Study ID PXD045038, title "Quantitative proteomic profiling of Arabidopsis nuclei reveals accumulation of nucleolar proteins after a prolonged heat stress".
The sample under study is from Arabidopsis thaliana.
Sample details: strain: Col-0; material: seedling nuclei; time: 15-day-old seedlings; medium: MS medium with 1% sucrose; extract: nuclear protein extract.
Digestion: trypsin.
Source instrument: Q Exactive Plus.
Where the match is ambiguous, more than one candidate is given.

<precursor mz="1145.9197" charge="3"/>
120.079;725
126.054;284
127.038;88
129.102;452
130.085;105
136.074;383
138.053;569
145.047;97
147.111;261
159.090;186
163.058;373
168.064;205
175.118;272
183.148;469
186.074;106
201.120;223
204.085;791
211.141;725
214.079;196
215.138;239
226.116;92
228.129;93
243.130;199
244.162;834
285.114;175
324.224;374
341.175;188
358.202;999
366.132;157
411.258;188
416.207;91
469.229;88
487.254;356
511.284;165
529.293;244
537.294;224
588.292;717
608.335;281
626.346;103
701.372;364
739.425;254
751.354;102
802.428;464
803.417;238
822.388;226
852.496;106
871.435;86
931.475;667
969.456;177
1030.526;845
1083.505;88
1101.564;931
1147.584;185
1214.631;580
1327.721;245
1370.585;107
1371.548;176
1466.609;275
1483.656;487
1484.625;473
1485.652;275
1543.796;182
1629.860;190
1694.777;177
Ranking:
1) ELLSSYEFNGDDIPIISGSALLAVETLTENPK (0.99)
Formula: C153H243N35O54 | Mass error: +0.8 ppm | Matched intensity: 65% | Residues whose order the peaks leave open: E1-L2, L3-E7, G10-D12, P14-I16, S17-A20
Peaks accounted for:
ion	m/z
Imm-F	120.079
y1-H2O+	129.102
y1-NH3+	130.085
Imm-Y	136.074
y1+	147.111
internal-IP-CO	183.148
internal-LS	201.120
internal-IP	211.141
a2+	215.138
b2+	243.130
y2+	244.162
internal-IPI	324.224
y3-NH3+	341.175
y3+	358.202
internal-PIIS	411.258
y4-H2O+	469.229
y4+	487.254
y5+	588.292
y6+	701.372
y7+	802.428
b7+	822.388
y8+	931.475
b8+	969.456
y9+	1030.526
b9+	1083.505
y10+	1101.564
y11+	1214.631
y12+	1327.721
b12+	1370.585
b13-NH3+	1466.609
b13+	1483.656
y16+	1629.860